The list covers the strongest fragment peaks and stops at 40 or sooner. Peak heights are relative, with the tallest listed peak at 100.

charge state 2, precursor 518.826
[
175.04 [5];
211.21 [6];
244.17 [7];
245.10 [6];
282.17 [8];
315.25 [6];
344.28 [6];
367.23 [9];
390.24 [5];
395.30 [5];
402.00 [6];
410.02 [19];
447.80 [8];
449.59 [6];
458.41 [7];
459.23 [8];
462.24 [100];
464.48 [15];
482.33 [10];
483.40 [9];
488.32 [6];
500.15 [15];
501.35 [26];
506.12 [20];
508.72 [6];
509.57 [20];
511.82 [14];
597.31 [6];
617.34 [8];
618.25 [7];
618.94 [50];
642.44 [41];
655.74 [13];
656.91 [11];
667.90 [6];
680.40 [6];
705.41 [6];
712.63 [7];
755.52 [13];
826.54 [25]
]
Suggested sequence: LPALGVELPK
Estimated confidence: 99%
Chemical formula: C49H85N11O13 | Bond coverage: 6 of 9 | Protein match: Stringent starvation protein A (BAE27_07705, A0A1E7YVZ5) | Location: 167-176 | Measured neutral mass: 1035.637 Da | Order taken from the database: G5-E7, P9-K10
Fragment annotation: 211.21 is b2; 244.17 is y2; 282.17 is b3; 367.23 is a4; 395.30 is b4; 462.24 is y9^2; 642.44 is y6; 680.40 is b7; 755.52 is y7; 826.54 is y8

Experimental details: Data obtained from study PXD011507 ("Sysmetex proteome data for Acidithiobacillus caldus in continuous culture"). The sample comes from Acidithiobacillus caldus. Conditions of this sample: strain: DSM 8584; genome: GCF_000175575.2; setting: axenic continuous culture, 38 °C; medium: Mackintosh basal salt medium with 5 mM potassium tetrathionate, pH 2.0. Digest: trypsin. Mass spectrometer: LTQ Orbitrap Elite. Fragmentation method: CID. MS2 resolution: low (0.5 m/z tolerance).